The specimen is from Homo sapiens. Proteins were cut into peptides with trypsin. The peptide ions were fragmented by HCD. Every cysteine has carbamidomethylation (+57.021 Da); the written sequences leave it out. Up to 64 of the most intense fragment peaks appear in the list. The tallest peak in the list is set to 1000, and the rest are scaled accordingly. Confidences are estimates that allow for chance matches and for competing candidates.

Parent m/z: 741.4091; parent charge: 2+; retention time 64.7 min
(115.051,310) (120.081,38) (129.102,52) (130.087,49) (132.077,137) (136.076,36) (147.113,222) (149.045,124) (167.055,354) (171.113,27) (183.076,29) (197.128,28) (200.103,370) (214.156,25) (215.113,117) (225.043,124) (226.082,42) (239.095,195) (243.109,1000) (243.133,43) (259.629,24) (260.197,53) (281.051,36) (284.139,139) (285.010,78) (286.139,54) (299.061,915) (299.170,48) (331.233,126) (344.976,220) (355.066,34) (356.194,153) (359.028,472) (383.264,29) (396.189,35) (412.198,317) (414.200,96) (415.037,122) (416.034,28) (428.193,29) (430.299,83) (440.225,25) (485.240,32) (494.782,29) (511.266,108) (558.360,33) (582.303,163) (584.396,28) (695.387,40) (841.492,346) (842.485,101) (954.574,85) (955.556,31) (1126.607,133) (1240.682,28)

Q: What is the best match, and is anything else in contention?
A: {"(carb)-AQLGDLPWQVAIK": "99%"}

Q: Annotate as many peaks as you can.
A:
b(1): 115.051
y(1)-H2O: 129.102
y(1)-NH3: 130.087
y(1): 147.113
a(2): 215.113
b(2)-NH3: 226.082
b(2): 243.109
y(2): 260.197
internal LGD: 286.139
internal QLG: 299.170
y(3): 331.233
b(3): 356.194
b(4)-NH3: 396.189
internal PWQ: 412.198
internal QLGD: 414.200
y(4): 430.299
internal PWQV: 511.266
y(5): 558.360
internal PWQVA: 582.303
internal PWQVAI: 695.387
y(7): 841.492
y(8): 954.574

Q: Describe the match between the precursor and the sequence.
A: Taking 741.4092 as the calculated m/z, the error equals -0.1 ppm.

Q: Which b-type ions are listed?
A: b1, b2 and b3.

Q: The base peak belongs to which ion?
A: The m/z 243.109 peak is b(2), meaning the first 2 residues (AQ), charge 1+.